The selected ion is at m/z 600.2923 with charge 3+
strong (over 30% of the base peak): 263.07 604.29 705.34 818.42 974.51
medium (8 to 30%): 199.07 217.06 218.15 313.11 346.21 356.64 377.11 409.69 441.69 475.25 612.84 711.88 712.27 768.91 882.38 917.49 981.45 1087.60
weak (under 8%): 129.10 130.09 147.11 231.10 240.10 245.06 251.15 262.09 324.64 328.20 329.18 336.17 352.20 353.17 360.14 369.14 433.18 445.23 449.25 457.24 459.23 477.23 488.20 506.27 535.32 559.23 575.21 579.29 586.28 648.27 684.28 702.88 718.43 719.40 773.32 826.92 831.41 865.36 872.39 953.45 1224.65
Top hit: M(ox)DNPTHLGVITEEQAK, very high
Modifications: oxidation on M1
Measured neutral mass: 1797.855 Da
Explained peaks: 129.10: y1-H2O | 130.09: y1-NH3 | 147.11: y1 | 199.07: b2-CH4SO | 218.15: y2 | 231.10: internal TE | 245.06: b2-H2O | 251.15: internal HL | 263.07: b2 | 313.11: b3-CH4SO | 328.20: y3-H2O | 329.18: y3-NH3 | 336.17: internal PTH | 346.21: y3 | 352.20: internal THL | 353.17: y6^2+ | 356.64: b6^2+ | 360.14: internal TEE | 377.11: b3 | 433.18: b8-NH3^2+ | 441.69: b8^2+ | 449.25: internal PTHL | 457.24: y4-H2O | 475.25: y4 | 488.20: internal TEEQ | 506.27: internal PTHLG | 575.21: b5 | 586.28: y5-H2O | 604.29: y5 | 612.84: y11^2+ | 648.27: b6-CH4SO | 684.28: a6 | 702.88: y13-H2O^2+ | 705.34: y6 | 711.88: y13^2+ | 712.27: b6 | 768.91: y14^2+ | 818.42: y7 | 882.38: b8 | 917.49: y8 | 953.45: a9 | 974.51: y9 | 981.45: b9 | 1087.60: y10 | 1224.65: y11

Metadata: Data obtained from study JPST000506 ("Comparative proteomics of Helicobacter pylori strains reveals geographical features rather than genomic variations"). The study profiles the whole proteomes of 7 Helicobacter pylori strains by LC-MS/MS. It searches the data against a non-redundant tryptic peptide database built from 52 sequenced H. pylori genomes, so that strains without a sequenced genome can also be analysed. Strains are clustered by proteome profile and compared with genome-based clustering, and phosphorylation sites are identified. Conditions of this sample: organism: Helicobacter pylori. Protease: trypsin.